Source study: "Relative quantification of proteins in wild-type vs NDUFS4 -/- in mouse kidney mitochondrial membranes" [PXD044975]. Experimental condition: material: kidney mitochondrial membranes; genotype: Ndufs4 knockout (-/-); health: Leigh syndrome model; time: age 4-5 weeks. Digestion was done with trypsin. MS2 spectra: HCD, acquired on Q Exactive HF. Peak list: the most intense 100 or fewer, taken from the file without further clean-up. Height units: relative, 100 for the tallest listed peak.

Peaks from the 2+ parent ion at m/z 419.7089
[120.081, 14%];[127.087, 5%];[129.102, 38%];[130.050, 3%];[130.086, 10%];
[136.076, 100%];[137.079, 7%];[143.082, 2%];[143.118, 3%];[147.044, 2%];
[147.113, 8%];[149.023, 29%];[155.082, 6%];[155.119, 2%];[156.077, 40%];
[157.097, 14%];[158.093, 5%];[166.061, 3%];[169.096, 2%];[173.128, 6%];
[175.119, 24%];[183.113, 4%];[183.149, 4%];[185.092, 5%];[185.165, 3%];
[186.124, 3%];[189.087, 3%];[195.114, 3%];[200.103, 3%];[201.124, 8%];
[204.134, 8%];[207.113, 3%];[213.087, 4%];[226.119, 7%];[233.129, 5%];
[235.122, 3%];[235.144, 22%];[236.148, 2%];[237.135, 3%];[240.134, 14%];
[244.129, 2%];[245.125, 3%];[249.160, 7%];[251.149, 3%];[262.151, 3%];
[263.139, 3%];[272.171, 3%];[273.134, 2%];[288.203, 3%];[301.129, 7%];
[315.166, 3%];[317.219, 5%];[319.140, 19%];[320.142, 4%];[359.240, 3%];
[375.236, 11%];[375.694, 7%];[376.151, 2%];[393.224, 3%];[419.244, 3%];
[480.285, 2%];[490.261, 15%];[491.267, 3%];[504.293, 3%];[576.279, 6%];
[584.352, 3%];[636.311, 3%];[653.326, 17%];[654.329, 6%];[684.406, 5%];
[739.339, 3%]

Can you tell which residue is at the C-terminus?
Histidine [H].

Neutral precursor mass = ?
Evaluating 2 × (m/z − 1.00728) gives 837.403 Da.

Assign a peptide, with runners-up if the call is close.
VYGTVYH
Chance of being right: 90%

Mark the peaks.
imm(Y) = 136.076, imm(Y) isotope = 137.079, y1 = 156.077, a2 = 235.144, a2 isotope = 236.148, b2-H2O = 245.125, b2 = 263.139, y2-H2O = 301.129, y2 = 319.140, y2 isotope = 320.142, y5 = 576.279, y6 = 739.339